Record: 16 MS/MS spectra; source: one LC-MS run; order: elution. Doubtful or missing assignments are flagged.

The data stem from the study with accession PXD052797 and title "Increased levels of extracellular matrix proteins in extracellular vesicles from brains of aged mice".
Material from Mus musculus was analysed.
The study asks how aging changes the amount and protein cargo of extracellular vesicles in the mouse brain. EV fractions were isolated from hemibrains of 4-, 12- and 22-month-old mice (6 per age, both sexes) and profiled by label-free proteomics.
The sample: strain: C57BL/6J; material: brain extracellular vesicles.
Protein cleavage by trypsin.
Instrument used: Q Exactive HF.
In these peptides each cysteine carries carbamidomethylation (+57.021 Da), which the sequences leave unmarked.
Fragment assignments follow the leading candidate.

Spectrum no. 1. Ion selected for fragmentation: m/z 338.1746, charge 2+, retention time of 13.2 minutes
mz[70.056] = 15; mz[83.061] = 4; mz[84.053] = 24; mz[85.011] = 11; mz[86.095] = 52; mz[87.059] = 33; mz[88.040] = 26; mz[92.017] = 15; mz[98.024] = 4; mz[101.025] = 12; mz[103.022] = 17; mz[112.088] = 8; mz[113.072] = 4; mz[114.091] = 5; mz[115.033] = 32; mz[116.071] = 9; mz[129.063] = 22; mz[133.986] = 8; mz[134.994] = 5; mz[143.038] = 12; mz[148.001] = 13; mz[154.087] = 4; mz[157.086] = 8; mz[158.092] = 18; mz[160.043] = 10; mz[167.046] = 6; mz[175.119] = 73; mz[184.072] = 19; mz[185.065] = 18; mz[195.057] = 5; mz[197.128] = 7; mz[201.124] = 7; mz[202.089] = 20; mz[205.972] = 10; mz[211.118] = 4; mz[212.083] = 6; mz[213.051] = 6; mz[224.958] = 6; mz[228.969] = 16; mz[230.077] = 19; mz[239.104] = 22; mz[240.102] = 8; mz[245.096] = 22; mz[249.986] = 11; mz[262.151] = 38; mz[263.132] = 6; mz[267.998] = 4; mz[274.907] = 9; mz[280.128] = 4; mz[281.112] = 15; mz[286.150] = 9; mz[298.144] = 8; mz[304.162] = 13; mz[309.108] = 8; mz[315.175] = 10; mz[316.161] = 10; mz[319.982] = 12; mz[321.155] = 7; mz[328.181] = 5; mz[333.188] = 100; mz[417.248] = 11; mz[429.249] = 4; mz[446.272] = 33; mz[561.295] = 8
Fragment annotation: 86.095 is imm(L/I), 88.040 is imm(D), 112.088 is imm(R-NH3), 158.092 is y1-NH3+, 175.119 is y1+, 230.077 is b3+, 315.175 is y3-H2O+, 316.161 is y3-NH3+, 333.188 is y3+, 429.249 is y4-NH3+, 446.272 is y4+, 561.295 is y5+
Best hit: GGDLGTR
P(correct): 0.90
Calculated monoisotopic mass: 674.3348 Da | Precursor neutral mass: 674.335 Da

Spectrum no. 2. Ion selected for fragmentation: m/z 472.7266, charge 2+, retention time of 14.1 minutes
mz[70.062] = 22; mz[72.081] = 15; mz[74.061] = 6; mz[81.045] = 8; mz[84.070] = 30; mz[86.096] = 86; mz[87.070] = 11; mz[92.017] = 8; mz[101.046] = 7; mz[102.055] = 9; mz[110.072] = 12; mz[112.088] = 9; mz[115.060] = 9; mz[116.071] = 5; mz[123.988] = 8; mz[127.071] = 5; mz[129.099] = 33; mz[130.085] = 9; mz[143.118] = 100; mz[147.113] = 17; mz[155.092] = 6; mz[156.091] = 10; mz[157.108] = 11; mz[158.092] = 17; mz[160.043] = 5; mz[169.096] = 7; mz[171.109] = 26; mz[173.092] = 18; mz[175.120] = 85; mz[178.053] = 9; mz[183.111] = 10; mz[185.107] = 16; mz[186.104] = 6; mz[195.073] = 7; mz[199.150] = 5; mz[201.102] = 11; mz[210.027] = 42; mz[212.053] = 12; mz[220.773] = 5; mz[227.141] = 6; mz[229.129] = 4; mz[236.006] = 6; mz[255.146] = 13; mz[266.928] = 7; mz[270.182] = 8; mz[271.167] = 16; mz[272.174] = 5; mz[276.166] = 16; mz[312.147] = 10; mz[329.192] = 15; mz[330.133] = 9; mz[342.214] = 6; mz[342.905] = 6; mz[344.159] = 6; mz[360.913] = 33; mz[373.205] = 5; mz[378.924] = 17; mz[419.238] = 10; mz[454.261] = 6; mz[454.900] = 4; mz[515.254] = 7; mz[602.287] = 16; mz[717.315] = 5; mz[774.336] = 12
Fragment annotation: 86.096 is imm(L/I), 102.055 is imm(E), 112.088 is imm(R-NH3), 143.118 is a2+, 157.108 is y1-H2O+, 158.092 is y1-NH3+, 175.120 is y1+, 255.146 is y2-NH3+, 272.174 is y2+, 329.192 is y3+, 515.254 is y5+, 602.287 is y6+, 717.315 is y7+, 774.336 is y8+
Best hit: GLGDSGEGPR
P(correct): 0.99
Calculated monoisotopic mass: 943.4359 Da | Precursor neutral mass: 943.439 Da

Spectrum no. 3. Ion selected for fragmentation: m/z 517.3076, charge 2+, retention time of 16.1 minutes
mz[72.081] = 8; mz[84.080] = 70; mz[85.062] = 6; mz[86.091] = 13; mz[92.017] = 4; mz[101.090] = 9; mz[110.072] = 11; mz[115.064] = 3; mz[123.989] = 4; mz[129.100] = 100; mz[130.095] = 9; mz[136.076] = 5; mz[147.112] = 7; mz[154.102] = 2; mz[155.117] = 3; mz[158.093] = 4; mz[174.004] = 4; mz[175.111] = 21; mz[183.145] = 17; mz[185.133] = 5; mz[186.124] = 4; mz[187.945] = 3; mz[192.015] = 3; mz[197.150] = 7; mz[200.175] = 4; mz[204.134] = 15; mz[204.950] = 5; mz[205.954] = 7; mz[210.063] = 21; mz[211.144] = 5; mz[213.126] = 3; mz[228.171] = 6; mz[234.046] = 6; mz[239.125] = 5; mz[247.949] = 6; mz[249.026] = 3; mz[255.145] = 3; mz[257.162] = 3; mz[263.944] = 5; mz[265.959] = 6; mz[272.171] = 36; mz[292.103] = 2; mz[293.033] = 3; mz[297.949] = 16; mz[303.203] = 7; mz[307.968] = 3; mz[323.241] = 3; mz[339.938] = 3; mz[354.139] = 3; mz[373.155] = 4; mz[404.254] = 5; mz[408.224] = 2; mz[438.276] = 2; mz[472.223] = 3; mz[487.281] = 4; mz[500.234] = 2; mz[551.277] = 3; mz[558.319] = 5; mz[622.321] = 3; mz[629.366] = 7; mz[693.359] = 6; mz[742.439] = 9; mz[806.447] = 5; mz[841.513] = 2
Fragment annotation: 72.081 is imm(V), 84.080 is imm(K-NH3), 129.100 is y1-H2O+, 147.112 is y1+, 186.124 is y2-H2O+, 200.175 is a2+, 204.134 is y2+, 211.144 is b2-NH3+, 228.171 is b2+, 303.203 is y3+, 323.241 is b3-H2O+, 404.254 is y4+, 551.277 is y5+, 622.321 is y6+, 693.359 is y7+, 742.439 is y8-CH4SO+, 806.447 is y8+, 841.513 is y9-CH4SO+
Best hit: KVIAAM[+15.9949]TVGK
P(correct): 0.60
Alternatives: KVIASMTVGK (confidence 0.30)
More than one sequence is compatible with the scan.
Precursor neutral mass: 1032.601 Da

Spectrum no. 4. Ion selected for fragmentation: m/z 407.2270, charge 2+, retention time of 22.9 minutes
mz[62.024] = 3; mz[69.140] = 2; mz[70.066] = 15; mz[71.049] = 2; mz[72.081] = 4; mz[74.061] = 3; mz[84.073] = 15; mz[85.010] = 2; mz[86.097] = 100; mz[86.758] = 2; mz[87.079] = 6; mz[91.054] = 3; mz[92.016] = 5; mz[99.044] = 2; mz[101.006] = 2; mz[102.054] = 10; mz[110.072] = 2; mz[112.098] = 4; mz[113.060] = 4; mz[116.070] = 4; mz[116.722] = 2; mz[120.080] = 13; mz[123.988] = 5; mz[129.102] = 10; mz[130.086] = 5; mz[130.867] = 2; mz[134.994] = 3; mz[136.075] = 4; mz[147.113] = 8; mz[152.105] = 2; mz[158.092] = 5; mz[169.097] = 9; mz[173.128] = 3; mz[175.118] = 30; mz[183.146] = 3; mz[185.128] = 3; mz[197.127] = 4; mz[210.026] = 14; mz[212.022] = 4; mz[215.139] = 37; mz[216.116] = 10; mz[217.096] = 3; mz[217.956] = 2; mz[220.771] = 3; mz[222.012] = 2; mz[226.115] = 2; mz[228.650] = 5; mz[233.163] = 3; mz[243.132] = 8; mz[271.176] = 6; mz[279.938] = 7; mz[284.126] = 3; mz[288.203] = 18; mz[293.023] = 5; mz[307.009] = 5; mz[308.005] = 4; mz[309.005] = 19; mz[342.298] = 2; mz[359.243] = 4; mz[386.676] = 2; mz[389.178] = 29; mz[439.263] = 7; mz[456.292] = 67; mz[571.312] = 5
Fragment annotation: 70.066 is imm(P), 86.097 is imm(L/I), 102.054 is imm(E), 158.092 is y1-NH3+, 169.097 is internal-PA, 175.118 is y1+, 185.128 is internal-AI, 215.139 is a2+, 228.650 is y4++, 243.132 is b2+, 271.176 is y2-NH3+, 284.126 is internal-DPA, 288.203 is y2+, 359.243 is y3+, 439.263 is y4-NH3+, 456.292 is y4+, 571.312 is y5+
Best hit: LEDPAIR
P(correct): 0.98
Calculated monoisotopic mass: 812.4392 Da | Precursor neutral mass: 812.439 Da

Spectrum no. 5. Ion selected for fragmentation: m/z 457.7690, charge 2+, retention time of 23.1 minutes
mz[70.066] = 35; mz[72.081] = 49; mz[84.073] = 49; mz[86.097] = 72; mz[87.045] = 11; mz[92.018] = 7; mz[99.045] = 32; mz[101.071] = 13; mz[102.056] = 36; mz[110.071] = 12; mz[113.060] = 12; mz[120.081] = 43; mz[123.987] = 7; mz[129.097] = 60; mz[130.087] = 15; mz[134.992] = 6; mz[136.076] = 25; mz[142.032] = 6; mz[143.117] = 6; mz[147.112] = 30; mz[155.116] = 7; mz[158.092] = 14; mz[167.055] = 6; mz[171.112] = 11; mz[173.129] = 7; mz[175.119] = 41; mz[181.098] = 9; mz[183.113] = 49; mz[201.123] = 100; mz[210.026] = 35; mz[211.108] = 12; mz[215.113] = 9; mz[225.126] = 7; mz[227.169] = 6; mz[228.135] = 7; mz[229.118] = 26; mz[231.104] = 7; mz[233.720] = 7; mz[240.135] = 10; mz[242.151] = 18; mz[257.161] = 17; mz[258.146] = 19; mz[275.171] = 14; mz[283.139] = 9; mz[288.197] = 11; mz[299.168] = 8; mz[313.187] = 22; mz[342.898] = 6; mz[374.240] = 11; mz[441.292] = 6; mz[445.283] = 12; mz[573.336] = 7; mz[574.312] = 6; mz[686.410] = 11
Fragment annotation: 72.081 is imm(V), 86.097 is imm(L/I), 101.071 is imm(Q), 130.087 is y1-NH3+, 147.112 is y1+, 201.123 is a2+, 211.108 is b2-H2O+, 229.118 is b2+, 257.161 is y2-H2O+, 258.146 is y2-NH3+, 275.171 is y2+, 313.187 is internal-LAQ, 374.240 is y3+, 573.336 is y5+
Best hit: DLLAQVQK
P(correct): 0.99
Calculated monoisotopic mass: 913.5233 Da | Precursor neutral mass: 913.523 Da

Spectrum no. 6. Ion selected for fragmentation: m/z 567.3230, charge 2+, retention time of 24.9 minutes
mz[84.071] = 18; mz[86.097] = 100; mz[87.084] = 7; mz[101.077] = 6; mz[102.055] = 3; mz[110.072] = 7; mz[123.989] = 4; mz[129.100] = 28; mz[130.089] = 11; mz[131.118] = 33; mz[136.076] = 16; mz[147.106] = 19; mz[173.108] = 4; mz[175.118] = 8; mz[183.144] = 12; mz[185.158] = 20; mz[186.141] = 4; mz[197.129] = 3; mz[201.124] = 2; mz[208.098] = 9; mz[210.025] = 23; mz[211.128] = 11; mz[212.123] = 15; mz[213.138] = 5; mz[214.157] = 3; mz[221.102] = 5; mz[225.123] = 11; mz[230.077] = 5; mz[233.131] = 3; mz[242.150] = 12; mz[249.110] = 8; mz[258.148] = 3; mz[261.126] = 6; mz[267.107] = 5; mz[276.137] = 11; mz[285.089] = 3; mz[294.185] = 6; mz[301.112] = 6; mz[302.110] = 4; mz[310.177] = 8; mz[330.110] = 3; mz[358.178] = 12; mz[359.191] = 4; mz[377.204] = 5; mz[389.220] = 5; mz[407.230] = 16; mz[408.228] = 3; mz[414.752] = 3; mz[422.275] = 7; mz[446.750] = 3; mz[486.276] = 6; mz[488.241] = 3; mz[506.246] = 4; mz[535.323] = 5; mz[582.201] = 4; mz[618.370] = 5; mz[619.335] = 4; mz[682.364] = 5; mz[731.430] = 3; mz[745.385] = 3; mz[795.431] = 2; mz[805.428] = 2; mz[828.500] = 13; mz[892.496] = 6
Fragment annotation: 86.097 is imm(L/I), 130.089 is y1-NH3+, 136.076 is imm(Y), 214.157 is a2+, 225.123 is b2-NH3+, 242.150 is b2+, 310.177 is y2+, 358.178 is internal-PLM[+15.9949], 389.220 is y3-H2O+, 407.230 is y3+, 414.752 is y7-CH4SO++, 446.750 is y7++, 486.276 is internal-PLM[+15.9949]K, 535.323 is y4+, 682.364 is y5+, 795.431 is y6+, 828.500 is y7-CH4SO+, 892.496 is y7+
Best hit: IQPLM[+15.9949]KPYK
P(correct): 0.99
Calculated monoisotopic mass: 1132.6315 Da | Precursor neutral mass: 1132.631 Da

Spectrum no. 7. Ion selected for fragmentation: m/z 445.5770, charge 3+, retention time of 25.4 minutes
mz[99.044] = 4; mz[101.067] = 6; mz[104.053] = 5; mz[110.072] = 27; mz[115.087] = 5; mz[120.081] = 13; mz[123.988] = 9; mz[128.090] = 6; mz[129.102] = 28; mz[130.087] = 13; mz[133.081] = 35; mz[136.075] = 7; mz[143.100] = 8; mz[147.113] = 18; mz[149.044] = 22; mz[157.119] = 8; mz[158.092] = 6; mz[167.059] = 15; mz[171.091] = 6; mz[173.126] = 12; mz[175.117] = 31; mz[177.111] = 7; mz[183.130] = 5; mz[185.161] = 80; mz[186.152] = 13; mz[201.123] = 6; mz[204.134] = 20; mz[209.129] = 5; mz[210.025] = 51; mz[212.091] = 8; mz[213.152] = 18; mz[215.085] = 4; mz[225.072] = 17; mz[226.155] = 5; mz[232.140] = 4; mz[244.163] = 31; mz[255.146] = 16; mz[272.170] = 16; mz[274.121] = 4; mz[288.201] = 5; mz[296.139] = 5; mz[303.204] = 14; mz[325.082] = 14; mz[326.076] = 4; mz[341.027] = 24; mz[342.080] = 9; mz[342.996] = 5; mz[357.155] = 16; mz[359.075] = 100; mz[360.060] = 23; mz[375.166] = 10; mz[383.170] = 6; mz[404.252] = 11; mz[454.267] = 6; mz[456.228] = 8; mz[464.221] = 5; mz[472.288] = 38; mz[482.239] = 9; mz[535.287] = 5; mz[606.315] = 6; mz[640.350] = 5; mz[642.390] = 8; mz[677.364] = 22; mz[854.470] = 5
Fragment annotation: 110.072 is imm(H), 129.102 is a2+, 158.092 is y1-NH3+, 175.117 is y1+, 255.146 is y2-NH3+, 272.170 is y2+, 454.267 is y4-H2O+, 464.221 is b5-H2O+, 472.288 is y4+, 482.239 is b5+, 642.390 is y6+
Best hit: VGTHSPNGLLSPR
P(correct): 0.90
Calculated monoisotopic mass: 1333.7102 Da | Precursor neutral mass: 1333.709 Da

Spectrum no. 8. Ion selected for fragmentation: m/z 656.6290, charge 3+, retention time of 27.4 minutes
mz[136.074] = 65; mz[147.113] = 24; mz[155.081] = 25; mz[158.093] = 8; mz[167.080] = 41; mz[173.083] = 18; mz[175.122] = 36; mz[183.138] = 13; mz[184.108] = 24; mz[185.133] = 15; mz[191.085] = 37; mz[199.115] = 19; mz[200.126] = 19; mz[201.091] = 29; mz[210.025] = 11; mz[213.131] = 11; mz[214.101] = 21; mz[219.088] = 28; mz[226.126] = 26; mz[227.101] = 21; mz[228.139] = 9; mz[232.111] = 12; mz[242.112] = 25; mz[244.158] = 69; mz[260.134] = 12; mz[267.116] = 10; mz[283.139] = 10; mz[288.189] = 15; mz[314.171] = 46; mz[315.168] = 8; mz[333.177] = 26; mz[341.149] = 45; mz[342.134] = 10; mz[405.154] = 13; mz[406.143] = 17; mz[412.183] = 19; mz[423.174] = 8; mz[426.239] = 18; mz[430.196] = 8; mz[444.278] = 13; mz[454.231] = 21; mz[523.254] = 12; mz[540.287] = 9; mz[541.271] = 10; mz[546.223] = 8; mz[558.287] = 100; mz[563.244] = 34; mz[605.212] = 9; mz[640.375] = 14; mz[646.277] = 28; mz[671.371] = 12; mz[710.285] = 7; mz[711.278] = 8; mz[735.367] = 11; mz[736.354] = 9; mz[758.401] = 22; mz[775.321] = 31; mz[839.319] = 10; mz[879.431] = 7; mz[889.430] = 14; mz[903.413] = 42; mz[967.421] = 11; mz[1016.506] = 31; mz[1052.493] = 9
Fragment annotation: 155.081 is b2-CH4SO+, 158.093 is y1-NH3+, 175.122 is y1+, 191.085 is a2+, 546.223 is y4-NH3+, 563.244 is y4+, 710.285 is y5+, 775.321 is y6-CH4SO+, 839.319 is y6+, 967.421 is y7+, 1016.506 is y8-CH4SO+
Best hit: M[+15.9949]ATDPENIIKEM[+15.9949]PMCR
P(correct): 0.90
Calculated monoisotopic mass: 1966.8621 Da | Precursor neutral mass: 1966.865 Da
Probable second peptide in the scan: QMYMSLPQGEK/2 at m/z 656.31, with 147.113 is y1+, 333.177 is y3+, 423.174 is b3+, 558.287 is y5+, 671.371 is y6+

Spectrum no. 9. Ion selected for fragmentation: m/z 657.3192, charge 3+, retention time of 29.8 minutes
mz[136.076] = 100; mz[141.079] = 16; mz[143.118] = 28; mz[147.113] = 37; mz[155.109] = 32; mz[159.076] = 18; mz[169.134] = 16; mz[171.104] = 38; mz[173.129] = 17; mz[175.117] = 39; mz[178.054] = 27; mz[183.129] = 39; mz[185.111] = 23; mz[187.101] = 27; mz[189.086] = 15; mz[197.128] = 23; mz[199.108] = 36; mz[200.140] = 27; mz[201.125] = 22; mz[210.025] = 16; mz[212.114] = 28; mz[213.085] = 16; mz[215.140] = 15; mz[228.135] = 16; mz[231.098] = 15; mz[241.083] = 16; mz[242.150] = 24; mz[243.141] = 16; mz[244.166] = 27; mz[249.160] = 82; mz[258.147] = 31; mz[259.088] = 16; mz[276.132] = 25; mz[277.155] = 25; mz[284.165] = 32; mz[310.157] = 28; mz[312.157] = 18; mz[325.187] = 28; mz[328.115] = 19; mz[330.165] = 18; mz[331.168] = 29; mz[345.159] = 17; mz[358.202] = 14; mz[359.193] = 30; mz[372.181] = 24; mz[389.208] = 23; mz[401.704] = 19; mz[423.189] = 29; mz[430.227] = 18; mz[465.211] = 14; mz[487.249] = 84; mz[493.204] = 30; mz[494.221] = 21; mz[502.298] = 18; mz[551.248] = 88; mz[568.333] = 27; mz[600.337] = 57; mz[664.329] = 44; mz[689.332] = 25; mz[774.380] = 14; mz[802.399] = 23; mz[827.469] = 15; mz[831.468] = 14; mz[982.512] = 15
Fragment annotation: 136.076 is imm(Y), 147.113 is y1+, 242.150 is internal-LGA, 249.160 is a2+, 258.147 is y2-H2O+, 276.132 is y5++, 277.155 is b2+, 312.157 is internal-ESI-H2O, 330.165 is internal-ESI, 359.193 is y3-CH4SO+, 389.208 is y7++, 423.189 is y3+, 430.227 is y4-CH4SO+, 487.249 is y5-CH4SO+, 494.221 is y4+, 551.248 is y5+, 600.337 is y6-CH4SO+, 664.329 is y6+, 774.380 is b7-H2O+
Best hit: YIEESIGESANLLGAM[+15.9949]EK
P(correct): 0.90
Calculated monoisotopic mass: 1968.9350 Da | Precursor neutral mass: 1968.936 Da

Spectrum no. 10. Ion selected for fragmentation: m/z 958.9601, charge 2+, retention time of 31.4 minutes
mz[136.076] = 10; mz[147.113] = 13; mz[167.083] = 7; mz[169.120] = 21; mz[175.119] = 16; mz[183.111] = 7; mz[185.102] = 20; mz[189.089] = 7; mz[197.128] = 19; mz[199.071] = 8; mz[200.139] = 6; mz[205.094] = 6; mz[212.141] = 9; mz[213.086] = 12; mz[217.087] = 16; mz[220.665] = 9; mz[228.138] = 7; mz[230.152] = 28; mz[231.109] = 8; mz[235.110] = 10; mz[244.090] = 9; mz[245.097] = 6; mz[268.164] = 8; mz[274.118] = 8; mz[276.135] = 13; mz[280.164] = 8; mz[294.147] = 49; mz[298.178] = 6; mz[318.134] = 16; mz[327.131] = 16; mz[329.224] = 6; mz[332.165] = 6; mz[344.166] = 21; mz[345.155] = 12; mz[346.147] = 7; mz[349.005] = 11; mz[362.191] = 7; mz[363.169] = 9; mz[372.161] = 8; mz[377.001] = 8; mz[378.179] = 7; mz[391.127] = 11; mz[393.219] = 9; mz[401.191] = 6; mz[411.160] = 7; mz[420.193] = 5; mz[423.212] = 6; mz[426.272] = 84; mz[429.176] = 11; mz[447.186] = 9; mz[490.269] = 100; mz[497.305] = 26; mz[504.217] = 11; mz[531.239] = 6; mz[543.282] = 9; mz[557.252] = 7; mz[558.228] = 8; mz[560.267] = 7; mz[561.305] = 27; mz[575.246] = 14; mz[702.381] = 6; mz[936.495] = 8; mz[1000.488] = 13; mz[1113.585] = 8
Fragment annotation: 147.113 is y1+, 230.152 is y2-CH4SO+, 268.164 is internal-APV, 276.135 is b3+, 294.147 is y2+, 332.165 is internal-M[+15.9949]IA, 344.166 is internal-PVM[+15.9949], 345.155 is b4-H2O+, 363.169 is b4+, 391.127 is internal-NEM[+15.9949], 393.219 is y3+, 426.272 is y4-CH4SO+, 490.269 is y4+, 497.305 is y5-CH4SO+, 561.305 is y5+, 575.246 is b6-H2O+
Best hit: AGFSETFLNEM[+15.9949]IAPVM[+15.9949]K
P(correct): 0.90
Calculated monoisotopic mass: 1915.9060 Da | Precursor neutral mass: 1915.906 Da

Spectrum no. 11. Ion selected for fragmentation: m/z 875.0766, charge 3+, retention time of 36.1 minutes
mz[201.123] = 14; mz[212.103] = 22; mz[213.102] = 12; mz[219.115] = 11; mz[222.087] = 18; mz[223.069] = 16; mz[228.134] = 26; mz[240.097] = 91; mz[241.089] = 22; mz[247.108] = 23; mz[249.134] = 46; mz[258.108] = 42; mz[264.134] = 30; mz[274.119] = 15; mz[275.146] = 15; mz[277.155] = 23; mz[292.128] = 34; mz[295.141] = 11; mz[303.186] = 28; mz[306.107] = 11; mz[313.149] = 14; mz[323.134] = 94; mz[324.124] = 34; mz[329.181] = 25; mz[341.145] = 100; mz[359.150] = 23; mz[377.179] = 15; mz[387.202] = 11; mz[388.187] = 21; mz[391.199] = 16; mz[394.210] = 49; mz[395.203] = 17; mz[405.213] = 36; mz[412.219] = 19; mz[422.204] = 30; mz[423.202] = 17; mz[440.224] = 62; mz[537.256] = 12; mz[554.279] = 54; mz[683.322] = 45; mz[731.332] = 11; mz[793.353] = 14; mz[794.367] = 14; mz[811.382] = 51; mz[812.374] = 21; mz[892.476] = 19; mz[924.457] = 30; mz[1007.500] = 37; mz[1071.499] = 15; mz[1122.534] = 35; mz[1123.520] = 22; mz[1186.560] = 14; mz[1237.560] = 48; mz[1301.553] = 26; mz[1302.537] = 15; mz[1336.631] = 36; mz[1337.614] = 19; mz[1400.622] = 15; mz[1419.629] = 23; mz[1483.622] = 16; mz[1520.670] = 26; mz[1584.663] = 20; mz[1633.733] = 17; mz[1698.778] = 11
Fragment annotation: 240.097 is b2-H2O+, 258.108 is b2+, 329.181 is internal-QTV, 341.145 is b3-H2O+, 391.199 is internal-VQY, 405.213 is internal-QYI, 537.256 is y4-NH3+, 554.279 is y4+, 683.322 is y5+, 731.332 is b6-H2O+, 811.382 is y6+, 924.457 is y7+, 1007.500 is y8-CH4SO+, 1071.499 is y8+, 1122.534 is y9-CH4SO+, 1237.560 is y10-CH4SO+, 1301.553 is y10+, 1336.631 is y11-CH4SO+, 1400.622 is y11+
Best hit: EQTVQYILTM[+15.9949]VDDM[+15.9949]LQENHQR
P(correct): 0.90
Calculated monoisotopic mass: 2622.2054 Da | Precursor neutral mass: 2622.208 Da

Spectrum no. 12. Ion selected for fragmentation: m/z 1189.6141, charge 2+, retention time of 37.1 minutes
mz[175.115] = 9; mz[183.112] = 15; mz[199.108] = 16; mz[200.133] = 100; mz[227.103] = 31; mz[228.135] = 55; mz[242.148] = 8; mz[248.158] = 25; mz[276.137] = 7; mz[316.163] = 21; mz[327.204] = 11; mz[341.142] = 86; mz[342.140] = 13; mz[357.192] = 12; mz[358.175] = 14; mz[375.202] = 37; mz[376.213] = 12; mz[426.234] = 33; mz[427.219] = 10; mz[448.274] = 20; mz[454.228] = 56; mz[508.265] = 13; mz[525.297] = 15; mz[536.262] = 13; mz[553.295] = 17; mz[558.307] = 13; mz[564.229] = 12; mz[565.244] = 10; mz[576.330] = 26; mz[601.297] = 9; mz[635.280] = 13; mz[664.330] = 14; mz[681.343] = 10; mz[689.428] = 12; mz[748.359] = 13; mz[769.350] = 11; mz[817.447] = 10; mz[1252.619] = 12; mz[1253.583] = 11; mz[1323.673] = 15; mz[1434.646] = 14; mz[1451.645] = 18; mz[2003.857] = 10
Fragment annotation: 228.135 is b2+, 248.158 is y2+, 327.204 is internal-NLV, 341.142 is internal-PEN, 357.192 is b3-H2O+, 358.175 is b3-NH3+, 375.202 is b3+, 448.274 is y4+, 454.228 is internal-PENL, 553.295 is internal-PENLV, 576.330 is y5+, 601.297 is b5+, 689.428 is y6+, 1252.619 is y10+, 1323.673 is y11+
Best hit: NLFPENLVQACFQQIQTVTK
P(correct): 0.90
Calculated monoisotopic mass: 2377.2100 Da | Precursor neutral mass: 2377.214 Da

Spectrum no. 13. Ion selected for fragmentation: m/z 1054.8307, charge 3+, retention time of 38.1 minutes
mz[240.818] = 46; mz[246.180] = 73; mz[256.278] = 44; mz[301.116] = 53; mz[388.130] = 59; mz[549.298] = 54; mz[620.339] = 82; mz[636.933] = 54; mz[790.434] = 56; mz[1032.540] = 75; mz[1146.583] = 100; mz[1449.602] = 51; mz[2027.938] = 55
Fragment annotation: 246.180 is y2+, 301.116 is b3+, 549.298 is y5+, 620.339 is y6+, 790.434 is y8+
Best hit: GQDM[+15.9949]ETEAHQNKLEEM[+15.9949]INELAVAMTAVK
P(correct): 0.60
Alternatives: none of these (confidence 0.40)
Precursor neutral mass: 3161.470 Da

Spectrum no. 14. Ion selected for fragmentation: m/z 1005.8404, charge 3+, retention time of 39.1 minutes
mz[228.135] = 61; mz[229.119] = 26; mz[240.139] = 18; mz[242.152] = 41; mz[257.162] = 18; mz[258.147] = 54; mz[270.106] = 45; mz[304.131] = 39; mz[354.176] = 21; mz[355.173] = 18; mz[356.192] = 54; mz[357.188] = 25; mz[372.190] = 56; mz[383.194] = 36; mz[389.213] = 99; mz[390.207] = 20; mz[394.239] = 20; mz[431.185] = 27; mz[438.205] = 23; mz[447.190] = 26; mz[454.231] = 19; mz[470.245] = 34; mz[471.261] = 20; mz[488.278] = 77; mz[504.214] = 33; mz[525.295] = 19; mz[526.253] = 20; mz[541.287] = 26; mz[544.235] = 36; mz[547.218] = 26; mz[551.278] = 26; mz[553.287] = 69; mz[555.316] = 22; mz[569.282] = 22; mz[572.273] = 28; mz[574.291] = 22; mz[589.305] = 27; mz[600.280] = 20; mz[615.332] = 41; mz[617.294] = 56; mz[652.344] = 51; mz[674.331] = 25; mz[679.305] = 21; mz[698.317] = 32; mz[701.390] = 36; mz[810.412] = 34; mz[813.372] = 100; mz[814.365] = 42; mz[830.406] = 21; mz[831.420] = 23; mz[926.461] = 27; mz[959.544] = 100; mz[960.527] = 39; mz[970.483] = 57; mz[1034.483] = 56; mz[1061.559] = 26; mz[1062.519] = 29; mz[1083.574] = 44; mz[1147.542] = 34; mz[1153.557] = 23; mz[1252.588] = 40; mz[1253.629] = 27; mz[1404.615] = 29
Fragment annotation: 257.162 is y2-H2O+, 258.147 is y2-NH3+, 270.106 is internal-PDG, 304.131 is b3+, 372.190 is y3-NH3+, 389.213 is y3+, 447.190 is internal-M[+15.9949]VEA, 471.261 is y4-NH3+, 488.278 is y4+, 504.214 is b5+, 574.291 is y10++, 617.294 is b6+, 701.390 is y6+, 970.483 is y9-CH4SO+, 1034.483 is y9+, 1083.574 is y10-CH4SO+
Best hit: GM[+15.9949]VEALPDGLSVEDILNVLGM[+15.9949]ENVVNQK
P(correct): 0.90
Calculated monoisotopic mass: 3014.4940 Da | Precursor neutral mass: 3014.499 Da

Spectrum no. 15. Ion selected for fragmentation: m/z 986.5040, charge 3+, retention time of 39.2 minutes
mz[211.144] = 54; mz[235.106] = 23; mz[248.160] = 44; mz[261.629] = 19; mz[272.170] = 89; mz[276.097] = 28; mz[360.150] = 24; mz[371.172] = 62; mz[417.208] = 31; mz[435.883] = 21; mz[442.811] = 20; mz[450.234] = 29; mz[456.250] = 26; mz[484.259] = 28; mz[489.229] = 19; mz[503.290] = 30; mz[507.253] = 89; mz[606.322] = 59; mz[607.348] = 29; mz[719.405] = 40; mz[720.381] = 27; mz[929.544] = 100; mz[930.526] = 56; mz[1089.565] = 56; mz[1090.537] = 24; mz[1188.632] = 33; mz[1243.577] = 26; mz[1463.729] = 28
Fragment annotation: 211.144 is internal-PI, 235.106 is b2+, 248.160 is y2+, 276.097 is internal-SGM, 371.172 is internal-CPI, 417.208 is b4-H2O+, 450.234 is y4+, 507.253 is y5+, 606.322 is y6+, 719.405 is y7+, 929.544 is y9+, 1089.565 is y10+, 1188.632 is y11+, 1463.729 is y14+
Best hit: YASILM[+15.9949]GISDGVGTLSGMVCPIIVGAMTK
P(correct): 0.85
Alternatives: none of these (confidence 0.15)
Calculated monoisotopic mass: 2956.4782 Da | Precursor neutral mass: 2956.490 Da

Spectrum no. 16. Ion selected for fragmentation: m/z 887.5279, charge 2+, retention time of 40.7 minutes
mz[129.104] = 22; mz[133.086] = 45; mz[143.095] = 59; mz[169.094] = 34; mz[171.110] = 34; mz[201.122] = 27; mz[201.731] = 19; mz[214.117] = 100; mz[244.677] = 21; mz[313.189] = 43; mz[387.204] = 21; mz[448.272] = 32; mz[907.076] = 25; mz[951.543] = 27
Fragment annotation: 129.104 is y1-H2O+, 214.117 is b3+, 313.189 is b4+, 448.272 is y4+, 951.543 is y9+
Best hit: AAAVLGNLIFGSLVSITK
P(correct): 0.60
Alternatives: none of these (confidence 0.40)
Precursor neutral mass: 1773.041 Da